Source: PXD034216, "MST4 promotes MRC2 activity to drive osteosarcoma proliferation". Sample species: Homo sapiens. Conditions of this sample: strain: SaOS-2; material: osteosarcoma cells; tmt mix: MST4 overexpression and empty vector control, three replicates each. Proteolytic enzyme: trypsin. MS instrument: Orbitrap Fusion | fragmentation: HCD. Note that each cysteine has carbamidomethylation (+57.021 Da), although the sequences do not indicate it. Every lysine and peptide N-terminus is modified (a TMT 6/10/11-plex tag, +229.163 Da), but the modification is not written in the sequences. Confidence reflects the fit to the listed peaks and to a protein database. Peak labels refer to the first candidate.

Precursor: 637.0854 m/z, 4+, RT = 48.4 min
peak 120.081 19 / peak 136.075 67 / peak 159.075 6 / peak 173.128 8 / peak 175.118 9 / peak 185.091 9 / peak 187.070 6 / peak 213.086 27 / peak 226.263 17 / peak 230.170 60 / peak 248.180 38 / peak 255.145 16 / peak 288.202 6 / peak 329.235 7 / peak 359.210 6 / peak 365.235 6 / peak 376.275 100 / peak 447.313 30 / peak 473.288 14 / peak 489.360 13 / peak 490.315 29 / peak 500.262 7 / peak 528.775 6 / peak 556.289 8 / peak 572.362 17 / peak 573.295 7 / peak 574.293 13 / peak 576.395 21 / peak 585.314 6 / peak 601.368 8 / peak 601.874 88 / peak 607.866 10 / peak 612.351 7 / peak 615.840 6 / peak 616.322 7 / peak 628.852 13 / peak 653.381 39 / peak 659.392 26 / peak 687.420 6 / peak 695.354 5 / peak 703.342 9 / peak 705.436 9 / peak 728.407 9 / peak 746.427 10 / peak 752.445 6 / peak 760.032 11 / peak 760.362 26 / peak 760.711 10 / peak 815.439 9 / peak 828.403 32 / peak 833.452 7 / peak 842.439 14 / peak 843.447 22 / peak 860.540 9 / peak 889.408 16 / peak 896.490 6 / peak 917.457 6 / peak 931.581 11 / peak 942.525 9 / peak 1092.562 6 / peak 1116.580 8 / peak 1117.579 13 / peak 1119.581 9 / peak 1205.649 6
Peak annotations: {"immonium Y": 136.08, "tag ion": 230.17, "y1+": 376.28, "b3+": 473.29, "y2+": 490.32, "y8-NH3++": 556.29, "b4+": 572.36, "y3+": 653.38, "b5+": 659.39, "b6-H2O+": 728.41, "b6+": 746.43, "y4+": 752.45, "b7-H2O+": 815.44, "b7+": 833.45, "y6+": 896.49, "b10+": 1092.56, "b11+": 1205.65}
Assignment: GVSVSSSTTGLPDMTGSVYNK, probability 99%
Modified residues: only the fixed ones; Monoisotopic mass: 2544.3147 Da; Share of listed intensity explained: 39%; Bond coverage: 12 of 20; Protein match: Ubiquitin-associated protein 2 (UBAP2, Q5T6F2); Organism: Homo sapiens; Residues the ladder does not order: G1-S3, T8-G10, P12-T15, G16-S17